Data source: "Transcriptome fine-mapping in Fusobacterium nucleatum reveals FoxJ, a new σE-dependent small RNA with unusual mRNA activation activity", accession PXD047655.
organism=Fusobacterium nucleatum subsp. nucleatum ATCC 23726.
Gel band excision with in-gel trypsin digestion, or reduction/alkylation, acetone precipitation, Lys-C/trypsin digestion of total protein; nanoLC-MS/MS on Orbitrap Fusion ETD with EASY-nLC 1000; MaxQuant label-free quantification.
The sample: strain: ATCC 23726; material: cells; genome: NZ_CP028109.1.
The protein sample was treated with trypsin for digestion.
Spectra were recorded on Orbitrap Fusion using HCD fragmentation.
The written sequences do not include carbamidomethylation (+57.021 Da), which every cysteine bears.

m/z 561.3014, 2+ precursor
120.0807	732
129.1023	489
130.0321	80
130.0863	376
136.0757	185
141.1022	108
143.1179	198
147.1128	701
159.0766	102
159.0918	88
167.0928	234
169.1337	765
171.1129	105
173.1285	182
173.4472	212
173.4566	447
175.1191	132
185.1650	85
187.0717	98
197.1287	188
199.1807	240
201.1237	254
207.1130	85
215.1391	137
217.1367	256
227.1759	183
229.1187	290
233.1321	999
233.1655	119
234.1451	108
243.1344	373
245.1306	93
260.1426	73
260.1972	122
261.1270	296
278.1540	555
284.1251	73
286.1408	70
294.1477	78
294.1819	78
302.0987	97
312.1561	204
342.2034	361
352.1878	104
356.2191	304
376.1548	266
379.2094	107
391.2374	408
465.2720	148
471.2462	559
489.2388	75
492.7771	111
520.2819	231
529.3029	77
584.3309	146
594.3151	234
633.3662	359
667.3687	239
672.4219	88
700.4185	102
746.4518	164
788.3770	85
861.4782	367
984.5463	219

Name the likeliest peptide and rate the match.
{"M(+15.99)LDILEIMK": "99%"}

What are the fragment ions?
233.1321 (a2); 147.1128 (y1); 471.2462 (int. DILE); 278.1540 (y2); 129.1023 (y1-H2O); 391.2374 (y3); 130.0863 (y1-NH3); 861.4782 (y7); 342.2034 (int. LDI); 633.3662 (y5); 356.2191 (int. ILE); 261.1270 (b2); 376.1548 (b3); 667.3687 (b6-CH4SO); 520.2819 (y4); 312.1561 (b3-CH4SO); 197.1287 (b2-CH4SO); 746.4518 (y6); 529.3029 (parent-CH4SO^2+); 489.2388 (b4); 260.1426 (y2-H2O)